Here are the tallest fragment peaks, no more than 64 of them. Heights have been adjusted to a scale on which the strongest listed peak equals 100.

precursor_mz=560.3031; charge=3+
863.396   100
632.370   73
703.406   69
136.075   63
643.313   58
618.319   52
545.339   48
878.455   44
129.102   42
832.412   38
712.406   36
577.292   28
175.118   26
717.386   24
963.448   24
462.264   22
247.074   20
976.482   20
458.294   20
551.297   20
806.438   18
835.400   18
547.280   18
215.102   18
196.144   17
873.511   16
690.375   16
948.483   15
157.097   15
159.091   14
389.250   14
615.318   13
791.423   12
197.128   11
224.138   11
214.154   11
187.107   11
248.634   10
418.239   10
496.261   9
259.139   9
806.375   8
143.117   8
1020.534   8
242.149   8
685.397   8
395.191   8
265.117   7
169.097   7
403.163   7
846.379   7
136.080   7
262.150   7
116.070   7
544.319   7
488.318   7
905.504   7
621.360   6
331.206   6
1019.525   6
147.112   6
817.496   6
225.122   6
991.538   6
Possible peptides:
1) RANATEYGLASGVITR [99%]
Calculated mass: 1677.8798 Da
Share of listed intensity explained: 52%
Cleavages seen: 9 of 15
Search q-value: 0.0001
Source protein: Aldehyde dehydrogenase 1 family member L1 (ALDH1L1, A0A671UEE5)
Residues: 874-889
Protein's organism: Sparus aurata
What each peak is: 175.118 -> y1 +R | 389.250 -> y3 +IT | 488.318 -> y4 +V | 545.339 -> y5 +G | 632.370 -> y6 +S | 703.406 -> y7 +A | 873.511 -> y9 +GL | 643.313 -> b6 | 806.375 -> b7 +Y | 863.396 -> b8 +G | 976.482 -> b9 +L | 259.139 -> y2-NH3 | 685.397 -> y7-H2O | 496.261 -> b5-H2O | 248.634 -> b5-H2O^2 | 846.379 -> b8-NH3 | 615.318 -> a6 | 835.400 -> a8 | 948.483 -> a9 | 129.102 -> GV-CO internal | 157.097 -> GV internal | 242.149 -> GLA internal | 136.075 -> imm Y

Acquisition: Species sampled: Sparus aurata. Recorded for this sample: material: liver; trial: overcrowding; time: 54 days. Protease for the digest: trypsin. The mass spectrometer used for acquisition was Q Exactive.